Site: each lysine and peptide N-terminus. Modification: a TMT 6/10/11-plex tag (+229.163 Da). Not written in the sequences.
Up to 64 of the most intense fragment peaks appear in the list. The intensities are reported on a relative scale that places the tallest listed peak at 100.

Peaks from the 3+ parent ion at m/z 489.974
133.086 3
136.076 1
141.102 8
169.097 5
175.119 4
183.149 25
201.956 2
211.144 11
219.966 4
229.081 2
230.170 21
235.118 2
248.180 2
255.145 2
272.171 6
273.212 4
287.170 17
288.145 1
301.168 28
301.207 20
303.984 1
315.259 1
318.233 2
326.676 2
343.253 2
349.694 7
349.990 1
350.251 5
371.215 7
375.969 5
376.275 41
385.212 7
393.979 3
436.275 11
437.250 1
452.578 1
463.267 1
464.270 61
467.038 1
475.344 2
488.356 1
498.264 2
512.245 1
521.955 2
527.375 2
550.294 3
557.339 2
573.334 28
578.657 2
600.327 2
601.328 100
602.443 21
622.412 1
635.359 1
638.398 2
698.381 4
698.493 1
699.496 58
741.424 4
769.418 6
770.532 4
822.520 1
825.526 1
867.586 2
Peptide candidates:
#1 AYHPAPIIK: 0.99
Modified residues: only the fixed ones
Theoretical neutral mass: 1466.9015 Da
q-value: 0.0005
Protein: MIP11526p (Dmel\CG13062, Q9VV27)
Position in protein: 88-96
Precursor neutral mass: 1466.900 Da
Labelled peaks:
* 136.076 = Imm-Y
* 141.102 = int. PA-CO
* 169.097 = int. PA
* 183.149 = int. PI-CO
* 211.144 = int. PI
* 230.170 = tag ion
* 235.118 = int. HP
* 273.212 = a1
* 301.168 = b3(2+)
* 301.207 = b1
* 349.694 = b4(2+)
* 350.251 = y4(2+)
* 376.275 = y1
* 385.212 = b5(2+)
* 436.275 = a2
* 464.270 = b2
* 573.334 = a3
* 601.328 = b3
* 602.443 = y3
* 698.381 = b4
* 699.496 = y4
* 741.424 = a5
* 769.418 = b5
* 770.532 = y5
* 867.586 = y6

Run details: The sample derives from Drosophila melanogaster. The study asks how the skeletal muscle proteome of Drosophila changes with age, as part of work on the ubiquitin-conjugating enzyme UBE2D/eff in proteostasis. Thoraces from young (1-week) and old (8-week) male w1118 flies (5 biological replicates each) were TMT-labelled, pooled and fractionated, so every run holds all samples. Sample details: run type: fraction series; strain: w1118; material: thorax (skeletal muscle), male; mixed conditions: age 1 week and 8 weeks; fraction: 2. The peptides come from proteins digested with trypsin. Fragmentation by HCD; spectra measured on Orbitrap Fusion.